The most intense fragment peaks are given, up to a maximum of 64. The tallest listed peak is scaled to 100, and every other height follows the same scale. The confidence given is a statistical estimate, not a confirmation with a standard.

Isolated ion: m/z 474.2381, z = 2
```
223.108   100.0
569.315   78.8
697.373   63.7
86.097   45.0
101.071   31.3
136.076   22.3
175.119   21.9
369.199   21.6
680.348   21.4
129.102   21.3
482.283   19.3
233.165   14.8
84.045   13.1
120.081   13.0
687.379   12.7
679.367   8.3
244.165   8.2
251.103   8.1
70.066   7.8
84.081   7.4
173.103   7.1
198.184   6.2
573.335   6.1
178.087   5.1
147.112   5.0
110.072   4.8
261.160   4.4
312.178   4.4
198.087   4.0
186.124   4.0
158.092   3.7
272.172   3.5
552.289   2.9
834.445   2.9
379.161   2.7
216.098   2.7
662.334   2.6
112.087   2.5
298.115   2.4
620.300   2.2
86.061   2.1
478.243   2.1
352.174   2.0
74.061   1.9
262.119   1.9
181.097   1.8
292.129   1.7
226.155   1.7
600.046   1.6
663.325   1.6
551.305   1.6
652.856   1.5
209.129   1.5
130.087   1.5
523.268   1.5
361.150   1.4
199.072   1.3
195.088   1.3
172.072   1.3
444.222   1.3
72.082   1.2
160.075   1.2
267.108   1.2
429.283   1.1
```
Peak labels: 175.119 y1 +R; 312.178 y2 +H; 369.199 y3 +G; 482.283 y4 +L; 569.315 y5 +S; 697.373 y6 +Q; 251.103 b2 +SY; 379.161 b3 +Q; 158.092 y1-NH3; 352.174 y3-NH3; 551.305 y5-H2O; 552.289 y5-NH3; 679.367 y6-H2O; 680.348 y6-NH3; 361.150 b3-H2O; 223.108 a2; 195.088 int GH; 198.087 int QS-H2O; 216.098 int QS; 292.129 int YQ; 84.045 Q-NH3 immonium; 86.097 L/I immonium; 101.071 Q immonium; 110.072 H immonium; 112.087 R-NH3 immonium; 136.076 Y immonium
Rank 1: SYQSLGHR
Certainty: 99%
Elemental formula: C40H62N14O13 | Theoretical neutral mass: 946.4621 Da | Error: -0.5 ppm | Matched intensity: 75% | Bonds covered: 6 of 7 | Species: Schistosoma mansoni | Neutral mass: 946.462 Da

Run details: organism=Schistosoma mansoni. Sample conditions: material: esophageal fragment; time: adult, 45 days after mouse infection. Digestion of the proteins employed trypsin.